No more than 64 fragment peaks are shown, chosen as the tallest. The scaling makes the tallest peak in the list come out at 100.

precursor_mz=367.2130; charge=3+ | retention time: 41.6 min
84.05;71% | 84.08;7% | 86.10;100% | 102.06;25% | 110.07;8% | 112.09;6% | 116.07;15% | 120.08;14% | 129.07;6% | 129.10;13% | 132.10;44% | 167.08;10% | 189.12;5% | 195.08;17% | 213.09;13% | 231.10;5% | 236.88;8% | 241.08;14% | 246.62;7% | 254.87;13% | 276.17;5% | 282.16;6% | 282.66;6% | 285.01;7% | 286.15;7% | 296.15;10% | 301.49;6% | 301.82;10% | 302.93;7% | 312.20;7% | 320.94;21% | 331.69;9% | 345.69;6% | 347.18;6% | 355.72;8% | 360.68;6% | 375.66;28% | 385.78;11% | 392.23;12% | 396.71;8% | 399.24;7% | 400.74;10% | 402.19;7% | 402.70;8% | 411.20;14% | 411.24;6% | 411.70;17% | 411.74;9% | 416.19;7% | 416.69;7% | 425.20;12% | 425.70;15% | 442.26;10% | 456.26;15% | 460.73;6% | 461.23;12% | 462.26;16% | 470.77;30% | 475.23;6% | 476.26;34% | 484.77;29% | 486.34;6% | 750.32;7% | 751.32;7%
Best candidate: REIVREQGL, probability 0.99
PTMs: none
Chemical formula: C46H82N16O15
Precursor error: +2.4 ppm
Intensity explained: 40%
Bonds covered: 5 of 8
Source protein: Tricarboxylate transport protein, mitochondrial (SLC25A1, P53007)
Location: 169-177
Measured neutral mass: 1098.617 Da
Fragment assignments:
84.05: imm. E-H2O
86.10: imm. L/I
102.06: imm. E
112.09: imm. R-NH3
132.10: y1
189.12: y2
286.15: b2
392.23: b6^2
399.24: b3
456.26: b7^2
476.26: b8-NH3^2
484.77: b8^2

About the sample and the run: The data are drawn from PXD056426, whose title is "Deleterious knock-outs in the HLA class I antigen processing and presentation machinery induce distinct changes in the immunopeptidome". In terms of species, the sample is from Homo sapiens. Recorded for this sample: strain: HAP1; material: cultured cells; extract: HLA class I immunopeptides (W6/32 immunoprecipitation). No enzymatic digestion preceded the measurement of these peptides. MS2 spectra: HCD, acquired on Q Exactive HF.